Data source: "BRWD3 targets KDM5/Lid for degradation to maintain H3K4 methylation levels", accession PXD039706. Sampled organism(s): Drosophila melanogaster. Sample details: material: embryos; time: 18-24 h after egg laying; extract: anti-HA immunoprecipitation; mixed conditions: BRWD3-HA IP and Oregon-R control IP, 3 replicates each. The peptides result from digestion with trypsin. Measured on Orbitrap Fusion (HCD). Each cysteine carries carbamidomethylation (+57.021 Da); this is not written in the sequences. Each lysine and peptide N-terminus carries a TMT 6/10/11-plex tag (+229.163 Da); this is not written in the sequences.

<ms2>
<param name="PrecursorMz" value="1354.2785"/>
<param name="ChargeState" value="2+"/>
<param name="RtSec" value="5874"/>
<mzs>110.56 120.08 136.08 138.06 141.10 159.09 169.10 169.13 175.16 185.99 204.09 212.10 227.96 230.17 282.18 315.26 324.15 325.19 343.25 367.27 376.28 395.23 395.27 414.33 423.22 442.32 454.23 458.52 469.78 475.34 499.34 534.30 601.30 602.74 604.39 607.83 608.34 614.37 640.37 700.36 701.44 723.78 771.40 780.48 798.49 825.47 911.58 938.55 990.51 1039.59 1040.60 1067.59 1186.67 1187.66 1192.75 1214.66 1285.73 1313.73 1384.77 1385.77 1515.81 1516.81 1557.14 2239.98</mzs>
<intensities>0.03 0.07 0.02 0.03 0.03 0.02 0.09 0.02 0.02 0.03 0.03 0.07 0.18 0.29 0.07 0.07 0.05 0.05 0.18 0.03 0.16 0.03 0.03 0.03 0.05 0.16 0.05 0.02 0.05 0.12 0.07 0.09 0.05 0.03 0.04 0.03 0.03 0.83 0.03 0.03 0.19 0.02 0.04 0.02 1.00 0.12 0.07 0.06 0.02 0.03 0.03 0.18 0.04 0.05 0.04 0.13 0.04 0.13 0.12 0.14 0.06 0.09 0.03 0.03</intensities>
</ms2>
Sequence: LVGDPNLEFVAMPALLPPEVK (prob. 99%)
Elemental formula: C121[13C]8H209N25[15N]2O33S
Calculated mass: 2706.5436 Da
Backbone bonds with an ion: 17 of 20
Protein match: GTP-binding nuclear protein Ran (Ran, Q9VZ23)
Position in protein: 168-188
Taxon: Drosophila melanogaster
Precursor neutral mass: 2706.542 Da
Residues the ladder does not order: P5-N6, P13-L15
Fragment matches: 376.28 [y1], 475.34 [y2], 604.39 [y3], 701.44 [y4], 798.49 [y5], 911.58 [y6], 1192.75 [y9], 343.25 [b1], 442.32 [b2], 499.34 [b3], 614.37 [b4], 825.47 [b6], 938.55 [b7], 1067.59 [b8], 1214.66 [b9], 1313.73 [b10], 1384.77 [b11], 1515.81 [b12], 780.48 [y5-H2O], 315.26 [a1], 414.33 [a2], 1039.59 [a8], 1186.67 [a9], 1285.73 [a10], 141.10 [int(PA-CO)], 169.10 [int(PA)], 212.10 [int(PN)], 282.18 [int(PAL)], 324.15 [int(PPE)], 325.19 [int(PNL)], 395.27 [int(PALL)], 423.22 [int(PPEV)], 454.23 [int(PNLE)], 601.30 [int(PNLEF)], 700.36 [int(PNLEFV)], 120.08 [F immonium], 230.17 [whole tag], 1040.60 [a8 iso1], 1385.77 [b11 iso1], 1516.81 [b12 iso1]